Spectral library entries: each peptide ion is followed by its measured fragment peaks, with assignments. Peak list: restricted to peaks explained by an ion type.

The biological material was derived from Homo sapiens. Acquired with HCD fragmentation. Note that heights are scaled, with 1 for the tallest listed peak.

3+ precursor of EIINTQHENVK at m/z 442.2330
485.240, 1.000 "y8++"
626.323, 0.476 "y5"
476.728, 0.462 "y8-NH3++"
215.138, 0.440 "a2"
541.782, 0.357 "y9++"
476.234, 0.350 "y8-H2O++"
147.112, 0.305 "y1"
428.221, 0.289 "y7++"
129.102, 0.270 "y1-H2O"
313.667, 0.171 "y5++"
130.086, 0.134 "y1-NH3"
419.217, 0.122 "y7-H2O++"
969.475, 0.113 "y8"
489.271, 0.099 "y4"
369.183, 0.091 "y6-NH3++"
754.376, 0.090 "y6"
228.133, 0.076 "int(IN)"
110.071, 0.068 "immonium H"
Estimated confidence: confident